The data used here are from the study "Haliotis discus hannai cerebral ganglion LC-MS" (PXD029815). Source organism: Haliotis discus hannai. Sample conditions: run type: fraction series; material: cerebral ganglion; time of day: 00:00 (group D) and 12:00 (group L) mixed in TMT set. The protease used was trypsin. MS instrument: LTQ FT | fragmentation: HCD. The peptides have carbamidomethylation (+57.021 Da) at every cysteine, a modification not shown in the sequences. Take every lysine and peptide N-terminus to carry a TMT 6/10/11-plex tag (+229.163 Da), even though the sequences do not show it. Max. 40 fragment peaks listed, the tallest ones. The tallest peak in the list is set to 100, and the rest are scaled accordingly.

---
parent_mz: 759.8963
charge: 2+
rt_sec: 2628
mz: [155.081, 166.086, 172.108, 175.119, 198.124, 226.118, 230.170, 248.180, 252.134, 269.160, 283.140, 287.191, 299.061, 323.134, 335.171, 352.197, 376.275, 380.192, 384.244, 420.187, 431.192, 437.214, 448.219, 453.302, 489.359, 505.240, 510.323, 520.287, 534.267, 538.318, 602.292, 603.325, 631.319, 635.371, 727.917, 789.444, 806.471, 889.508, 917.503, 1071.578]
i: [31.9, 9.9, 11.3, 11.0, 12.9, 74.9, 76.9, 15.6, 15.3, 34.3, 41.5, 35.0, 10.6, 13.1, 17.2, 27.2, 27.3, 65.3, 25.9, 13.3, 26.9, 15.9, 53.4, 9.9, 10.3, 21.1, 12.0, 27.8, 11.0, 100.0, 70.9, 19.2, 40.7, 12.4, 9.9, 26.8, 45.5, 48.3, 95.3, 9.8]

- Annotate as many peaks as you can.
  166.09 y1+ +F | 448.22 y4+ +PQG | 505.24 y5+ +G | 602.29 y6+ +P | 287.19 b1+ +G | 384.24 b2+ +P | 538.32 b4+ +PG | 635.37 b5+ +P | 789.44 b7+ +PG | 917.50 b8+ +Q | 1071.58 b10+ +PG | 431.19 y4-NH3+ | 453.30 a3+ | 510.32 a4+ | 889.51 a8+ | 155.08 internal-PG | 198.12 internal-QP-CO | 226.12 internal-QP | 252.13 internal-PPG | 283.14 internal-PGQ | 380.19 internal-PPGQ | 437.21 internal-PGQPG | 534.27 internal-PGPPGQ | 230.17 cleaved tag

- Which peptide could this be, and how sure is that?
  GPPGPPGQPGPQGF
Assignment confidence: almost certain, 99%

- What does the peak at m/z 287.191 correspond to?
  The m/z 287.191 peak is b1+, meaning the first residue (G), charge 1+.